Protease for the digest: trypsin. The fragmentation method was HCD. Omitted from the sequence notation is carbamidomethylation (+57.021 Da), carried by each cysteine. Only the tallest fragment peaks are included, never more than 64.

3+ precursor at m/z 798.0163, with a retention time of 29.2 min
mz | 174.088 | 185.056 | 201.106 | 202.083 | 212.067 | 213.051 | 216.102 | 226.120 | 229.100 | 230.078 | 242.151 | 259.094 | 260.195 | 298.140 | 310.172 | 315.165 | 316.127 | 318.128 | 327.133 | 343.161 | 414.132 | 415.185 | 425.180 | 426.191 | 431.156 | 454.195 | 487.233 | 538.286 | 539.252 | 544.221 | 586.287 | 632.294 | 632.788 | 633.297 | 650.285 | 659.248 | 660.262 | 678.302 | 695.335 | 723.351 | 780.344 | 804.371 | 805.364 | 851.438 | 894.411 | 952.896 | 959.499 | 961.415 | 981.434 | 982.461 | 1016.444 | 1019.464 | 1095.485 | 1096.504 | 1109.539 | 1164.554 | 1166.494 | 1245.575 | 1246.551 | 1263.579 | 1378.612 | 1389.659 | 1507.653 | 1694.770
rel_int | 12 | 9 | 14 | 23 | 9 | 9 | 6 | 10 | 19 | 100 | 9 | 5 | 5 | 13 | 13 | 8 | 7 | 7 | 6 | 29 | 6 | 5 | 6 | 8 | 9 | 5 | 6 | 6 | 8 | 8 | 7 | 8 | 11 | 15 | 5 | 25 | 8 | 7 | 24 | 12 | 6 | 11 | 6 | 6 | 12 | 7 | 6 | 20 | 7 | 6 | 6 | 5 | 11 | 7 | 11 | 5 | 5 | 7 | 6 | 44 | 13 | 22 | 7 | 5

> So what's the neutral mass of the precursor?
The value is 2391.027 Da, the product of (m/z − 1.00728) and 3.

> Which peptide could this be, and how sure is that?
DNIQPMWEDPANSGGGHFEYK
Confidence: very strong

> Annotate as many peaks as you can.
y(2) (310.172); y(4) (586.287); y(5) (723.351); y(8) (894.411); y(9) (981.434); y(10) (1095.485); y(12) (1263.579); y(12)++ (632.294); y(13) (1378.612); y(14) (1507.653); y(17)++ (961.415); b(2) (230.078); b(3) (343.161); y(12)-H2O (1245.575); y(12)-NH3 (1246.551); y(17)-NH3++ (952.896); y(18)-H2O++ (1016.444); b(2)-H2O (212.067); b(2)-NH3 (213.051); b(4)-NH3 (454.195); a(2) (202.083); a(3) (315.165); int PM-CO (201.106); int QP (226.120); int PM (229.100); int IQ (242.151); int WE (316.127); int MW (318.128); int WED (431.156); int PMWE (544.221); int PMWED (659.248)

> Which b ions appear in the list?
b2 and b3.

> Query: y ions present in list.
y2, y4, y5, y8, y9, y10, y12, y13, y14 and y17.